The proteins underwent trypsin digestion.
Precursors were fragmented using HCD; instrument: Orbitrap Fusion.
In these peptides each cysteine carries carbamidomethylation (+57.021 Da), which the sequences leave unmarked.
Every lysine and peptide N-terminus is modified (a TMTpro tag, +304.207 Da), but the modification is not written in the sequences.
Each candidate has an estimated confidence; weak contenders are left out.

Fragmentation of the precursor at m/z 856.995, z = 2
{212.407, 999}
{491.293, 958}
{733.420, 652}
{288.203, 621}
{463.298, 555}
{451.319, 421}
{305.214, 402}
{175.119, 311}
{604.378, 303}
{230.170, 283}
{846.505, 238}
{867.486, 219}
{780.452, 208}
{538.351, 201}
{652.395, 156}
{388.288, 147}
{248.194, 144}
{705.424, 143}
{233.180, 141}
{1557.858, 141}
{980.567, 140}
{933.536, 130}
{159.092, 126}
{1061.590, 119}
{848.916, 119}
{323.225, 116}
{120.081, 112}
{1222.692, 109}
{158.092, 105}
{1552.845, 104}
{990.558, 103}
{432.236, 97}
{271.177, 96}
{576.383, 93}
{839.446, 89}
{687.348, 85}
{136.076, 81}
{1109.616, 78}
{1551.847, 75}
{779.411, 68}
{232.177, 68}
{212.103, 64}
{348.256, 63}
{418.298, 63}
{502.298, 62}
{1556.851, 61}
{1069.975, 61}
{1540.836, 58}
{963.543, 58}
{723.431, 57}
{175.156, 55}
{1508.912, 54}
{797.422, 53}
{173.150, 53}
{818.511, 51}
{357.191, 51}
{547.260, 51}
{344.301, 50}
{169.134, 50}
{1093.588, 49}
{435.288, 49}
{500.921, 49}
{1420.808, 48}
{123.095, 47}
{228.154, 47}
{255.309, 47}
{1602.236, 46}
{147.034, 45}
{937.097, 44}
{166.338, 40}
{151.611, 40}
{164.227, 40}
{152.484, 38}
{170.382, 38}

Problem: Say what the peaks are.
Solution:
159.09  immonium W
305.21  cleaved tag
451.32  y1
463.30  a1
491.29  b1
538.35  y2
576.38  a2
604.38  b2
652.40  y3
705.42  a3
723.43  y4
733.42  b3
780.45  y5
818.51  a4
846.51  b4
867.49  y6
933.54  b5
963.54  y7-NH3
980.57  y7
990.56  b6
1061.59  b7
1109.62  y8
1222.69  y9

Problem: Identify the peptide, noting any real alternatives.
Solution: WLELSGANSK, probability 99%

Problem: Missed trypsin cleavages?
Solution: Missed sites: 0.

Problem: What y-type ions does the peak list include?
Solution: y1, y2, y3, y4, y5, y6, y7, y8 and y9.